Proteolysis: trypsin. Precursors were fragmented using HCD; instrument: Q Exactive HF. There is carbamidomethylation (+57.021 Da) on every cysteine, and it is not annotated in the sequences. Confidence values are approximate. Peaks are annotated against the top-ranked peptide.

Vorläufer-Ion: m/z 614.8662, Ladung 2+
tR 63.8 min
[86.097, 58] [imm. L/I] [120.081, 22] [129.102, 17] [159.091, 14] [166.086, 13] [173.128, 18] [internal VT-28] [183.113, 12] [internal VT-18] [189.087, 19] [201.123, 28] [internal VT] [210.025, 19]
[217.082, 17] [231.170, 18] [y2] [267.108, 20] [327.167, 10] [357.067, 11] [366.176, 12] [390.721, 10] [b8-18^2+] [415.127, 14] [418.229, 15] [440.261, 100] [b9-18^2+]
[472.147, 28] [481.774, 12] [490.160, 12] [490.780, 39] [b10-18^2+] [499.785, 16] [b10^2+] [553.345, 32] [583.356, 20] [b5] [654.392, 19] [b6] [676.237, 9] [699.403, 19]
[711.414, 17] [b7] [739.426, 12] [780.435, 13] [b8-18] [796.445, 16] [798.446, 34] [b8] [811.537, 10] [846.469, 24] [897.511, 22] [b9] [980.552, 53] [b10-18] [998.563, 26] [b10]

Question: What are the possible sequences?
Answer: {"RLDVVAGSVTVL": "99%"}

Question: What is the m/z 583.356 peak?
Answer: m/z 583.356 is labelled b5, which refers to the first 5 residues (RLDVV), charge 1+.

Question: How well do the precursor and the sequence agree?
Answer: Calculated m/z: 614.8666; error: -0.7 ppm.